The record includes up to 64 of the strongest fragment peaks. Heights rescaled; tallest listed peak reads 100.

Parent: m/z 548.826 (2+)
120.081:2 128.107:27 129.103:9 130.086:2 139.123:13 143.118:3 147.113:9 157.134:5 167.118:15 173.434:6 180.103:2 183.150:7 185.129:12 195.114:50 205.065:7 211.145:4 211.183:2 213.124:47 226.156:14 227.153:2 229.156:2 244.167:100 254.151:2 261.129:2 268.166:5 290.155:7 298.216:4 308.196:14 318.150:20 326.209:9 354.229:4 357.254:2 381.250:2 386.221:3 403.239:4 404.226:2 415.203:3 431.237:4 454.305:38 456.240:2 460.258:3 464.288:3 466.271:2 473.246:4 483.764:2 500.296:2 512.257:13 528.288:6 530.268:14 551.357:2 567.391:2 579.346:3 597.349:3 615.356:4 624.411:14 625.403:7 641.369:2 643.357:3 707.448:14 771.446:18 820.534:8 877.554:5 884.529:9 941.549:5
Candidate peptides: {"[Acetyl]-IGIM[Oxidation]GIPIPK": "probable, 90%"}
Formula: C51H89N11O13S
Source protein: Acyl-CoA dehydrogenase, C-terminal domain protein (bcd2, D5RDU9)
Residues: 48-57
Protein's organism: Fusobacterium nucleatum
Fragment assignments: 244.17 [y_2], 195.11 [b_2-H2O], 213.12 [b_2], 454.31 [y_4], 128.11 [a_1], 318.15 [int GIM[Oxidation]], 771.45 [y_7], 624.41 [y_6], 226.16 [y_2-H2O], 308.20 [b_3-H2O], 707.45 [y_7-CH4SO], 530.27 [b_5], 512.26 [b_5-H2O], 185.13 [a_2], 147.11 [y_1], 129.10 [y_1-H2O], 884.53 [y_8], 326.21 [b_3], 820.53 [y_8-CH4SO], 205.07 [int M[Oxidation]G], 183.15 [int IP-CO], 941.55 [y_9], 268.17 [int GIP], 877.55 [y_9-CH4SO], 431.24 [int IM[Oxidation]GI], 354.23 [y_7-CH4SO++], 615.36 [a_6], 211.15 [int IP], 473.25 [b_4], 298.22 [a_3], 643.36 [b_6], 415.20 [int M[Oxidation]GIP], 386.22 [y_7++], 261.13 [int IM[Oxidation]], 130.09 [y_1-NH3], 381.25 [int GIPI], 357.25 [y_3], 567.39 [y_5], 466.27 [b_5-CH4SO]

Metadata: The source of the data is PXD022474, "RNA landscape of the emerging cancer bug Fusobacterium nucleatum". Material from Fusobacterium nucleatum subsp. nucleatum ATCC 23726 was analysed. Cleaved with trypsin. Data were collected with HCD fragmentation on Orbitrap Fusion.